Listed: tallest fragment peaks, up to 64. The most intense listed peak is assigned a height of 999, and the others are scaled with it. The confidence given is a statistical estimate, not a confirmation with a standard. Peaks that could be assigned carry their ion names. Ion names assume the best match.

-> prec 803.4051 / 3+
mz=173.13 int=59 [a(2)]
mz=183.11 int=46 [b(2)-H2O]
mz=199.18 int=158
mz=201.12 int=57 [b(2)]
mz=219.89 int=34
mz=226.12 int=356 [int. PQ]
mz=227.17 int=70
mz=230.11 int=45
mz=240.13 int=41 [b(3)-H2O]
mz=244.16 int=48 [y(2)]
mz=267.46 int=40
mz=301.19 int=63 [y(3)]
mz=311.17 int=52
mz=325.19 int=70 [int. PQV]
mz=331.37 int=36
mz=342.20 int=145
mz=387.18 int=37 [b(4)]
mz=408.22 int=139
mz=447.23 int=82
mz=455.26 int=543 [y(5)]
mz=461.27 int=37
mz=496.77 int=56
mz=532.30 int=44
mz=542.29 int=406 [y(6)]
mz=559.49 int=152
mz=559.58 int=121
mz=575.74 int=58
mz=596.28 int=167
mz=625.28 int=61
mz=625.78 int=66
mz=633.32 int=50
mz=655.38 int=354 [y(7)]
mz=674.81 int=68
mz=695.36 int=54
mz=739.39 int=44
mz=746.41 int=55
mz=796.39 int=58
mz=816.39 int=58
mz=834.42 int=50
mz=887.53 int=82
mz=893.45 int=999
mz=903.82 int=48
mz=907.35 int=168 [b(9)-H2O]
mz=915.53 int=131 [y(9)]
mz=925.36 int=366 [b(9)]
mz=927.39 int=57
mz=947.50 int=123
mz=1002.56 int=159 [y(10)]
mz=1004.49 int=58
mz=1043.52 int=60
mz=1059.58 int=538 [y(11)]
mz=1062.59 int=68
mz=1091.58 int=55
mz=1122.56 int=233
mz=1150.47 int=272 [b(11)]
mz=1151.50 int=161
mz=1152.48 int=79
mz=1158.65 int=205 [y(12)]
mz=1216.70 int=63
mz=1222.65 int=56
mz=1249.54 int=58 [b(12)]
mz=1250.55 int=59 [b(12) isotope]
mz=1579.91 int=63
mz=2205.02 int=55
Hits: {"ISGEC[Carbamidomethyl]GSSFPQVVGSLFLSPGGPK at M+1": "probable, 90%"}
PTMs: carbamidomethylation on C5
Theoretical neutral mass: 2406.1889 Da
Matched intensity: 49%
Protein: HAUS augmin-like complex subunit 6 (HAUS6, Q7Z4H7)
Position in protein: 100-123

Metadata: Derived from Homo sapiens. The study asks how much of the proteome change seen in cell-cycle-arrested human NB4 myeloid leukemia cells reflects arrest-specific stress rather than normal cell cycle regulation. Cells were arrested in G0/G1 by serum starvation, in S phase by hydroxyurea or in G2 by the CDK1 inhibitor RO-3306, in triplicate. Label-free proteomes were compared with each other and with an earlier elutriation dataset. The enzyme used for digestion was trypsin. Fragmentation = HCD.